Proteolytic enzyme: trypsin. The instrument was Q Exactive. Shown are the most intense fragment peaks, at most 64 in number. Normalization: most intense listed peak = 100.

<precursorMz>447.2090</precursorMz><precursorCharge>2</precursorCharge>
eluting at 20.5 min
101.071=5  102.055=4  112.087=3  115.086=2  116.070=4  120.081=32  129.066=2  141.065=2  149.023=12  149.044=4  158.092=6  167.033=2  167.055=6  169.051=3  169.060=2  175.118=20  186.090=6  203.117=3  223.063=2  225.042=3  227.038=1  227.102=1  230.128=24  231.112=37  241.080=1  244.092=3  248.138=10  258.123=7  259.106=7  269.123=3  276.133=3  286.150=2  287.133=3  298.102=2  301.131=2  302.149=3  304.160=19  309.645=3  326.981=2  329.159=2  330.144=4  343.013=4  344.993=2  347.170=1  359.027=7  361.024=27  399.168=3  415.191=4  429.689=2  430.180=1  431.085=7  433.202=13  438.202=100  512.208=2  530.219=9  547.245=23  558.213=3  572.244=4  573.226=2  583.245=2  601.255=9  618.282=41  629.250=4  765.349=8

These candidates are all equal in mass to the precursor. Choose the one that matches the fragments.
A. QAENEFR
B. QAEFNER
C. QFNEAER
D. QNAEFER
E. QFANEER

E, sequence QFANEER.

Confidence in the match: 0.99
Interpreted peaks: 175.12 (y1); 304.16 (y2); 433.20 (y3); 547.25 (y4); 618.28 (y5); 309.65 (y5++); 765.35 (y6); 276.13 (b2); 347.17 (b3); 158.09 (y1-NH3); 286.15 (y2-H2O); 287.13 (y2-NH3); 415.19 (y3-H2O); 530.22 (y4-NH3); 601.26 (y5-NH3); 301.13 (y5-NH3++); 258.12 (b2-H2O); 259.11 (b2-NH3); 329.16 (b3-H2O); 330.14 (b3-NH3); 572.24 (b5-H2O); 573.23 (b5-NH3); 101.07 (a1); 248.14 (a2); 438.20 (precursor-H2O++); 244.09 (int NE); 102.06 (immonium E); 112.09 (immonium R-NH3); 120.08 (immonium F)